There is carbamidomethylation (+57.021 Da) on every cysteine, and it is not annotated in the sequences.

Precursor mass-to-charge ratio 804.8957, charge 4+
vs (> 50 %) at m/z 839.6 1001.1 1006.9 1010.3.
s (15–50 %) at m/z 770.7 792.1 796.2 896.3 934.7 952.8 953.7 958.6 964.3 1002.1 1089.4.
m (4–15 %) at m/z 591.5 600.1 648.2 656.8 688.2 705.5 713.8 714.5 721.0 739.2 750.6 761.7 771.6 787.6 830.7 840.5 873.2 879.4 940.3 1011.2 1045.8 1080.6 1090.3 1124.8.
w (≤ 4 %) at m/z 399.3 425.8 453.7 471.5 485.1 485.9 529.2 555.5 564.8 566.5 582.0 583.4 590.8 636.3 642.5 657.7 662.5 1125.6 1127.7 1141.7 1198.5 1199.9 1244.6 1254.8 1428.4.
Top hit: AQQAAIKEEASANNLSDTSQEAQEVQEAKK 90%
PTMs: none | Elemental formula: C131H218N40O54 | Calculated mass: 3215.5542 Da | Precursor error: -0.2 ppm | Measured neutral mass: 3215.554 Da
Identified fragments: 399.3 is b4+, 583.4 is b6+, 656.8 is b13++, 713.8 is b14++, 770.7 is b15++, 796.2 is y14++, 839.6 is y15++, 896.3 is y16++, 940.3 is y26+++, 952.8 is y17++, 964.3 is y27+++, 1006.9 is y28+++, 1010.3 is y18++, 1045.8 is y19++, 1089.4 is y20++, 1124.8 is y21++, 1127.7 is b11+, 1141.7 is y10-H2O+, 1198.5 is b12+

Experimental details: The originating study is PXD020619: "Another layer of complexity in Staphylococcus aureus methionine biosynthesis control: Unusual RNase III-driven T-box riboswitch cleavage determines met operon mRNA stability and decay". The biological source of the sample is Staphylococcus aureus subsp. aureus str. Newman. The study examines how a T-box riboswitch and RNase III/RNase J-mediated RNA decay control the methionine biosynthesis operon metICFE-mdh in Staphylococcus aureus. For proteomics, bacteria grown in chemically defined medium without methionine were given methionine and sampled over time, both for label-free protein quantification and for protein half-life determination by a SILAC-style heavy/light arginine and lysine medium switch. enzyme=trypsin. Expect fragment mass errors of up to 0.5 m/z.